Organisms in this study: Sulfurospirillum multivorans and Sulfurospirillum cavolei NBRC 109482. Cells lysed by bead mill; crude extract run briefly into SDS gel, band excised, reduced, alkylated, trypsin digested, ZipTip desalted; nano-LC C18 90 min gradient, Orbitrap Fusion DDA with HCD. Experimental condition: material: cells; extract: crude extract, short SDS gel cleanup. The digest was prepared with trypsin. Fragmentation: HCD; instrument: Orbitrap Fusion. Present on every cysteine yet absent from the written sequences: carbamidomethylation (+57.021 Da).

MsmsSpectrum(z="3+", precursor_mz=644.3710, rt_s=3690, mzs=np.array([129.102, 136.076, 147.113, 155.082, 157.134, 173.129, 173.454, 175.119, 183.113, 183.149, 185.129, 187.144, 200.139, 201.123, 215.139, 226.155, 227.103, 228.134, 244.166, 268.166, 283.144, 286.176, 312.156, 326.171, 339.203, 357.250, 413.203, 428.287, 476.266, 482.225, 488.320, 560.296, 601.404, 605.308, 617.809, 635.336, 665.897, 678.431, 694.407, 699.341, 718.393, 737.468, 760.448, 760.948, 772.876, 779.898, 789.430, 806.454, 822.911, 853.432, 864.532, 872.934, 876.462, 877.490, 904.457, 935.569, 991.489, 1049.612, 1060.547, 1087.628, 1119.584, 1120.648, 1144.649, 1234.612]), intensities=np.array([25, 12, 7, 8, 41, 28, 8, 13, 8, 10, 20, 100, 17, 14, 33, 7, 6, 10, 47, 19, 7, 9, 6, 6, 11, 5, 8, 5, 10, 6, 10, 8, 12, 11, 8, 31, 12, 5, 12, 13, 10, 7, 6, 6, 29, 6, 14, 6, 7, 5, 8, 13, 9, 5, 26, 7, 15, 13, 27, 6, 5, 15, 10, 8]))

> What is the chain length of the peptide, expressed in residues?
Residues: 19.

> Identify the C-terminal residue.
The residue is lysine (K).

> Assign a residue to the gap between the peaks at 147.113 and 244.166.
The gap is 97.053, which matches proline (P), residue mass 97.053.

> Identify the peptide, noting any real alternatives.
1. TIESLGPIANASVHIAIPK | 99%

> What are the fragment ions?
{"187.144": "a2", "244.166": "y2", "215.139": "b2", "129.102": "y1-H2O", "268.166": "LGP internal", "1120.648": "y11", "1049.612": "y10", "665.897": "y13 2+", "694.407": "y14 2+", "339.203": "GPIA internal", "864.532": "y8", "413.203": "b4-H2O", "147.113": "y1", "226.155": "y2-H2O", "935.569": "y9", "326.171": "b3-H2O", "428.287": "y4", "357.250": "y3", "678.431": "y6"}
Another precursor seems to contribute: AITVFYDKDCDLSIIR [z=3] - y1 175.119, b2 185.129, b3 286.176, y4 488.320, y5 601.404, y7 876.462, y8 991.489, y9 1119.584, y10 1234.612